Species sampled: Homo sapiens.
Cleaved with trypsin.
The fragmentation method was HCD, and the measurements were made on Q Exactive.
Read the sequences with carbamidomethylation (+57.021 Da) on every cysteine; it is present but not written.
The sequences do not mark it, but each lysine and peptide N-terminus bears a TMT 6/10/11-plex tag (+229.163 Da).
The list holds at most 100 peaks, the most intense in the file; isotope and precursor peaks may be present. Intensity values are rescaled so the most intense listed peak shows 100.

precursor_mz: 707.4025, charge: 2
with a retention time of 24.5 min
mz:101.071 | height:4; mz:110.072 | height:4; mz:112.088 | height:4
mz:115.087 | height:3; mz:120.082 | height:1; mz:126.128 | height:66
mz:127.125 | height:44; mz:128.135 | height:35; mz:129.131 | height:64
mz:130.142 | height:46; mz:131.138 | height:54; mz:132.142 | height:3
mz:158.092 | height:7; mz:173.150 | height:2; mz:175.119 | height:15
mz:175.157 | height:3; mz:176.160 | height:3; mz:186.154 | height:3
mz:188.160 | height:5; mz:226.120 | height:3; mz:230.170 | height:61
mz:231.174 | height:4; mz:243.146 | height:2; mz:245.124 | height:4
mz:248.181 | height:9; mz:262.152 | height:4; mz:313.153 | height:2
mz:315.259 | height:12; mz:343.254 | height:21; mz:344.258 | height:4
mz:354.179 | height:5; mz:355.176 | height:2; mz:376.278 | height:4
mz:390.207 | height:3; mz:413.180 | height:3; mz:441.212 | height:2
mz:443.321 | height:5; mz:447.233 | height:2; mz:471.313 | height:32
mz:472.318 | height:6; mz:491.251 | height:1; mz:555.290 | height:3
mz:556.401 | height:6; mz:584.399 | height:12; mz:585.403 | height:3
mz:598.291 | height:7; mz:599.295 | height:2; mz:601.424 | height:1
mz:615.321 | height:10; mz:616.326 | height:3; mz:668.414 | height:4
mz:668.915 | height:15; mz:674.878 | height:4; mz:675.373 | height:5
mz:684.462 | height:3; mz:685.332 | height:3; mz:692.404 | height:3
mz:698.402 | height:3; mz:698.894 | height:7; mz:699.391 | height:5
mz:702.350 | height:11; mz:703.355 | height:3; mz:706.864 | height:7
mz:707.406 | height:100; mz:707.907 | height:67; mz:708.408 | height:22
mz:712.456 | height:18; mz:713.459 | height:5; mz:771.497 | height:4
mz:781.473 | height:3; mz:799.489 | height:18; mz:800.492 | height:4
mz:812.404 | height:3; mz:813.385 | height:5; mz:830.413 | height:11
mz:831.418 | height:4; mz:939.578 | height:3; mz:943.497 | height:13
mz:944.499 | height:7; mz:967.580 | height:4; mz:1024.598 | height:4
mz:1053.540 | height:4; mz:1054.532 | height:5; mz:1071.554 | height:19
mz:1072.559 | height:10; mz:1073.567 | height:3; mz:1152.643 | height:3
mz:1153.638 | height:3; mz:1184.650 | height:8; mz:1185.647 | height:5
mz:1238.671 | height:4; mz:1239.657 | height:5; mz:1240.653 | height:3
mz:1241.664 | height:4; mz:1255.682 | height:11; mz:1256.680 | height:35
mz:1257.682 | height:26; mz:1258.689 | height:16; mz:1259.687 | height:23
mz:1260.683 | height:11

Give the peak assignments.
{"175.119": "y1+ +R", "262.152": "y2+ +S", "390.207": "y3+ +Q", "447.233": "y4+ +G", "615.321": "y6+ +PA", "702.350": "y7+ +S", "830.413": "y8+ +Q", "943.497": "y9+ +I", "1071.554": "y10+ +Q", "343.254": "b1+ +L", "471.313": "b2+ +Q", "584.399": "b3+ +I", "712.456": "b4+ +Q", "799.489": "b5+ +S", "967.580": "b7+ +PA", "1024.598": "b8+ +G", "158.092": "y1-NH3+", "245.124": "y2-NH3+", "598.291": "y6-NH3+", "685.332": "y7-NH3+", "812.404": "y8-H2O+", "813.385": "y8-NH3+", "1053.540": "y10-H2O+", "1054.532": "y10-NH3+", "781.473": "b5-H2O+", "315.259": "a1+", "443.321": "a2+", "556.401": "a3+", "684.462": "a4+", "771.497": "a5+", "939.578": "a7+", "698.402": "precursor-H2O++", "698.894": "precursor-NH3++", "707.406": "precursor++", "226.120": "internal PAG", "313.153": "internal QSP", "354.179": "internal PAGQ", "441.212": "internal PAGQS", "101.071": "Q immonium", "112.088": "R-NH3 immonium", "230.170": "cleaved tag", "126.128": "tag reporter", "127.125": "tag reporter", "128.135": "tag reporter", "129.131": "tag reporter", "130.142": "tag reporter", "131.138": "tag reporter", "132.142": "tag reporter 13C", "231.174": "cleaved tag 13C", "344.258": "b1+ 13C", "472.318": "b2+ 13C", "585.403": "b3+ 13C", "599.295": "y6-NH3+ 13C", "616.326": "y6+ 13C", "699.391": "precursor-NH3++ 13C", "703.355": "y7+ 13C", "707.907": "precursor++ 13C", "708.408": "precursor++ 13C2", "713.459": "b4+ 13C", "800.492": "b5+ 13C", "831.418": "y8+ 13C", "944.499": "y9+ 13C", "1072.559": "y10+ 13C", "1073.567": "y10+ 13C2"}

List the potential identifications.
- LQIQSPAGQSR 0.99

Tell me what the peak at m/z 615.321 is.
You are looking at y6+ at m/z 615.321, which corresponds to the last 6 residues (PAGQSR), charge 1+.

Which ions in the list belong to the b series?
b1, b2, b3, b4, b5, b7 and b8.

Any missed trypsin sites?
Zero missed sites.